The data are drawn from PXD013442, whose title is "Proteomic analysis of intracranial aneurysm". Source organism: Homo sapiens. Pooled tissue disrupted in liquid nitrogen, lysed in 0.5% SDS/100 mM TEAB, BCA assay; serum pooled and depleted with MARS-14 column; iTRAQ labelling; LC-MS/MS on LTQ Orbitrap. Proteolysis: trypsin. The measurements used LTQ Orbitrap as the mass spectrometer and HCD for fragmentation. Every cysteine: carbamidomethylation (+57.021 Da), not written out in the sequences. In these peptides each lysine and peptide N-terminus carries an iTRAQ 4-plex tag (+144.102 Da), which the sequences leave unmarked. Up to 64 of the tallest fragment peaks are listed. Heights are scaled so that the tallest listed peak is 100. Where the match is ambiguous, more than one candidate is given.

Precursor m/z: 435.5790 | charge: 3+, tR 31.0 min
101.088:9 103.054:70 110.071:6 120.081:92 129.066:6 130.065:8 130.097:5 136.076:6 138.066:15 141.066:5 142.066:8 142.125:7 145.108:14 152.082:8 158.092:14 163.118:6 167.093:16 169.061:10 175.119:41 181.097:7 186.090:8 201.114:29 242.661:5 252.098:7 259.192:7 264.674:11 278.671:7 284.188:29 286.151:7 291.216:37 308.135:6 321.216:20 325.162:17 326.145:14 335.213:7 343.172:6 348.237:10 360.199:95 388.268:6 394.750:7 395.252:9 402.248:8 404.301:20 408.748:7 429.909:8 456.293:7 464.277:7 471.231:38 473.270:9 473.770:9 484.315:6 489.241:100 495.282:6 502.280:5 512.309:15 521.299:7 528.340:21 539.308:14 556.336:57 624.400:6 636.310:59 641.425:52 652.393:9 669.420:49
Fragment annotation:
120.081 → Imm-F
158.092 → y1-17
175.119 → y1
186.090 → internal GQ
278.671 → b4^2
286.151 → y2-17
335.213 → b5^2
343.172 → y3-17
360.199 → y3
408.748 → b6^2
429.909 → precursor-17^3
471.231 → y4-18
473.270 → b7^2
473.770 → b7^2 13C
489.241 → y4
528.340 → a4
539.308 → b4-17
556.336 → b4
636.310 → y5
641.425 → a5
652.393 → b5-17
669.420 → b5
Top candidate: RPTGLFEGQR [0.99]
Elemental formula: C54[13C]3H93N18[15N]O16
Mass error: +2.5 ppm
From protein: Phosphoglucomutase-like protein 5 (PGM5, Q15124)
Position in protein: 29-38